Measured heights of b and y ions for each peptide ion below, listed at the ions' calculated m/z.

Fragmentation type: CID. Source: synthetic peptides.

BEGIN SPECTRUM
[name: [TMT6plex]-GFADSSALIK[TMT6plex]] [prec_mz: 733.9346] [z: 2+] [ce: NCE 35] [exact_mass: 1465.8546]
mz         Int.       Annotation
287.192    50         b1
376.276    380        y1
434.260    140        b2
489.360    230        y2
505.297    100        b3
517.308    50         y8 2+
602.444    160        y3
620.324    1000       b4
673.481    120        y4
707.356    130        b5
760.513    120        y5
794.388    110        b6
847.545    930        y6
865.425    230        b7
962.572    150        y7
978.509    400        b8
1033.609   130        y8
1091.593   310        b9
1180.677   60         y9
END SPECTRUM

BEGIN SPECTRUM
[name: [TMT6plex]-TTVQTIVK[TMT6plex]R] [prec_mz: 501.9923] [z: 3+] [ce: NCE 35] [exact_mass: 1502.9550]
mz         Int.       Annotation
175.119    432        y1
266.692    54         y2 2+
316.226    41         y3 2+
331.218    68         b1
372.768    81         y4 2+
423.292    81         y5 2+
432.266    135        b2
487.321    1000       y6 2+
531.334    162        b3
532.377    68         y2
536.856    41         y7 2+
587.379    189        y8 2+
631.445    68         y3
659.393    95         b4
665.429    527        b8 2+
744.529    41         y4
760.440    108        b5
845.577    270        y5
873.524    41         b6
973.636    27         y6
END SPECTRUM

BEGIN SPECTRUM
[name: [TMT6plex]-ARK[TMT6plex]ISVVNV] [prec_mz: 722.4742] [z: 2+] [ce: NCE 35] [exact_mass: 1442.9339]
mz         Int.       Annotation
457.308    10         b2
464.329    40         b4 2+
507.845    80         b5 2+
557.379    200        b6 2+
606.913    280        b7 2+
663.935    1000       b8 2+
927.650    10         b4
987.640    20         y7
1113.751   20         b6
1212.819   30         b7
END SPECTRUM

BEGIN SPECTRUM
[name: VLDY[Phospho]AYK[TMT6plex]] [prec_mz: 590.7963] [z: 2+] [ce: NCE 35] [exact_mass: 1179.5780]
mz         Int.       Annotation
213.160    80         b2
328.187    70         b3
376.276    1000       y1
427.207    10         y4 2+
484.720    550        y5 2+
539.339    870        y2
541.262    510        y6 2+
571.216    210        b4
610.376    330        y3
642.253    340        b5
805.317    380        b6
853.406    200        y4
968.433    400        y5
END SPECTRUM

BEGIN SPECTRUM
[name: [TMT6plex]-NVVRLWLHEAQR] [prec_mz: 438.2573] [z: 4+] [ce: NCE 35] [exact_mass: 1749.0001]
mz         Int.       Annotation
175.119    50         y1
251.805    30         y6 3+
303.178    60         y2
320.662    150        y5 2+
344.213    20         b1
349.729    30         b4 2+
374.215    240        y3
406.271    30         b5 2+
416.591    310        b8 3+
443.282    40         b2
459.605    320        b9 3+
470.243    30         y7 2+
483.284    60         b10 3+
499.311    180        b6 2+
503.257    420        y4
525.970    70         b11 3+
526.785    30         y8 2+
542.350    180        b3
555.853    1000       b7 2+
624.382    220        b8 2+
640.316    40         y5
688.904    10         b9 2+
END SPECTRUM

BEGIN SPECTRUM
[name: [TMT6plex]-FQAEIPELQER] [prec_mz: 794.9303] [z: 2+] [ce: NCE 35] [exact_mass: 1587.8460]
mz         Int.       Annotation
304.162    10         y2
337.677    10         y5 2+
377.239    220        b1
432.220    30         y3
505.297    280        b2
545.304    480        y4
576.334    180        b3
674.347    30         y5
705.377    1000       b4
771.400    660        y6
818.461    790        b5
884.484    400        y7
915.514    20         b6
1013.526   170        y8
1044.556   320        b7
1084.563   260        y9
1157.640   70         b8
1212.622   200        y10
1285.699   50         b9
1414.742   120        b10
END SPECTRUM

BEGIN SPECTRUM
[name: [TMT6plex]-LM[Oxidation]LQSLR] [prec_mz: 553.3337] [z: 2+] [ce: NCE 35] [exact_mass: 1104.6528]
mz         Int.       Annotation
175.119    742        y1
288.203    145        y2
308.692    16         y5 2+
343.254    823        b1
375.235    323        y3
382.210    16         y6 2+
490.290    564        b2
503.294    355        y4
603.374    468        b3
616.378    436        y5
731.432    839        b4
763.413    613        y6
818.464    629        b5
931.548    1000       b6
END SPECTRUM

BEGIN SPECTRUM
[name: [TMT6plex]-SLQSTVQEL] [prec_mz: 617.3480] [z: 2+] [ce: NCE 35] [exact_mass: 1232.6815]
mz         Int.       Annotation
261.145    103        y2
317.202    26         b1
389.203    385        y3
430.286    26         b2
488.271    103        y4
558.345    154        b3
589.319    103        y5
645.377    77         b4
676.351    103        y6
746.425    180        b5
845.493    1000       b6
973.552    487        b7
END SPECTRUM